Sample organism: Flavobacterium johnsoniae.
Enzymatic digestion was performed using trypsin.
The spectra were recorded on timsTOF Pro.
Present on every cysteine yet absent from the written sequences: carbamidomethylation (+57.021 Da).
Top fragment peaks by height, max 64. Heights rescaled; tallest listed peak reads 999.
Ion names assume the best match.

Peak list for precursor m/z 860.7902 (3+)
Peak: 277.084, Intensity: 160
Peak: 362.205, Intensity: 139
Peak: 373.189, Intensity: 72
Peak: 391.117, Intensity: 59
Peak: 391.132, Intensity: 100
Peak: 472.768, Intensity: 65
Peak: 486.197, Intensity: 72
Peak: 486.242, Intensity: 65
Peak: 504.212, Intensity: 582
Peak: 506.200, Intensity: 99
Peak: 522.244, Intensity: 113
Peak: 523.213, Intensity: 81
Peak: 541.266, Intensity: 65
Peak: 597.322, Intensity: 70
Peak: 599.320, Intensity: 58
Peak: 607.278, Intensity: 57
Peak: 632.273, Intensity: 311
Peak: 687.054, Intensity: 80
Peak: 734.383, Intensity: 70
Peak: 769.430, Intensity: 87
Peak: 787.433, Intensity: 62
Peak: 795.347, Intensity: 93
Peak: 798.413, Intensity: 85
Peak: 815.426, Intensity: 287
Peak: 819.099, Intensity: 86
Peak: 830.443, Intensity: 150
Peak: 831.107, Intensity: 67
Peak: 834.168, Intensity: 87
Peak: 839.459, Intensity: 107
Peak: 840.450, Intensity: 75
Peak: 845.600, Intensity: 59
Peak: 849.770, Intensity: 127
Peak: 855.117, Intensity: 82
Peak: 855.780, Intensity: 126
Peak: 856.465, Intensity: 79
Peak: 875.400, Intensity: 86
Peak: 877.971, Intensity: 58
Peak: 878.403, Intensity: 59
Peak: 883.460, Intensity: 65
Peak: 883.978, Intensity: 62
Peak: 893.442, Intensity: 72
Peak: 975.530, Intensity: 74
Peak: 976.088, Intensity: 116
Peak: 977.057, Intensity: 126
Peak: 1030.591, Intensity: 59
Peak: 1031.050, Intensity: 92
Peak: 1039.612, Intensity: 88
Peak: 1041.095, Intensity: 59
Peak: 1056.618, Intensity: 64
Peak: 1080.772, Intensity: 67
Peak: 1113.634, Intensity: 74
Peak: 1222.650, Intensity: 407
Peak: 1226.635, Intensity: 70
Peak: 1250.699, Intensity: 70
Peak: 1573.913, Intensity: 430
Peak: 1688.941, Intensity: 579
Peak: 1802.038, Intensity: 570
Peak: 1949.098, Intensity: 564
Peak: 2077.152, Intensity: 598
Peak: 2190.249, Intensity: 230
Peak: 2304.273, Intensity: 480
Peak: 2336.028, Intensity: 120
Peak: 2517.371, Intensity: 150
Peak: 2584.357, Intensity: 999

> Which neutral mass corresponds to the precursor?
(m/z − 1.00728) × 3 = 2579.349 Da.

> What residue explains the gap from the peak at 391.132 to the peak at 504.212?
The two peaks differ by 113.080; this matches leucine or isoleucine (L/I), residue mass 113.084.

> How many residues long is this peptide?
22 amino acid residues.

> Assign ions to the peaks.
362.205: y3, 815.426: y7, 1056.618: y9, 1113.634: y10, 1250.699: y11, 1573.913: y14, 1688.941: y15, 1802.038: y16, 1949.098: y17, 2077.152: y18, 2190.249: y19, 2304.273: y20, 277.084: b2, 391.132: b3, 504.212: b4, 632.273: b5, 734.383: b12²⁺, 883.460: b15²⁺, 798.413: y7-NH3, 486.197: b4-H2O, 875.400: b7-NH3, 839.459: prec-CH4SO³⁺, 855.117: prec-NH3³⁺

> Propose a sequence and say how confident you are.
M[Oxidation]ENLQFIDPLLHGIKPIENNTK
Posterior probability: 99%

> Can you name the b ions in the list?
b2, b3, b4, b5, b12 and b15.

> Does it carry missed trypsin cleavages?
None.

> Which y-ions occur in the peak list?
y3, y7, y9, y10, y11, y14, y15, y16, y17, y18, y19 and y20.

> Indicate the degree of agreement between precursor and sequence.
Calc. m/z 860.7879, error +2.7 ppm.